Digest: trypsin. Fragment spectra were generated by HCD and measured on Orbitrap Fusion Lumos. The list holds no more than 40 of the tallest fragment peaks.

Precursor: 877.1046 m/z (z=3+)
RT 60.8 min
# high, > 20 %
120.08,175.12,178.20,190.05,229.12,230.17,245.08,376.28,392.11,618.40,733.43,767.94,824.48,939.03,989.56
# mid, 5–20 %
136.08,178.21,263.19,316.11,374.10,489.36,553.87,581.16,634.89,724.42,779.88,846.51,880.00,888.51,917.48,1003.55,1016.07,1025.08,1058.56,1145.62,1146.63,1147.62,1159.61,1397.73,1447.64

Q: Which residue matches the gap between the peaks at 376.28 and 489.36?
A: With a residue mass of 113.08, leucine or isoleucine (L/I) matches the gap of 113.08.

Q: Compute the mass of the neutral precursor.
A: The expression (m/z − 1.00728) × 3 evaluates to 2628.292 Da.

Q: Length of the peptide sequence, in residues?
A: Residues: 18.

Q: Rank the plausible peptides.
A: (ac)-M(ox)DEM(ox)ATTQISK(tmt)DELDELK(tmt) - 0.99

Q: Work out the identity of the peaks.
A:
y1 +K(tmt): 376.28
y2 +L: 489.36
y3 +E: 618.40
y4 +D: 733.43
y5 +L: 846.51
y8++ +K(tmt)DE: 724.42
y9++ +S: 767.94
y10++ +I: 824.48
y11++ +Q: 888.51
y12++ +T: 939.03
y13++ +T: 989.56
y14++ +A: 1025.08
b1 +(ac)-M(ox): 190.05
b4 +DEM(ox): 581.16
y11-NH3++: 880.00
y14-H2O++: 1016.07
int. LD: 229.12
int. DE: 245.08
int. DEM(ox)-H2O: 374.10
int. DEM(ox): 392.11
tag ion: 230.17

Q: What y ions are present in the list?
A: y1, y2, y3, y4, y5, y8, y9, y10, y11, y12, y13 and y14.

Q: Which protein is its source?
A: Plastin-3 (Pls3, Q99K51), residues 1 to 18.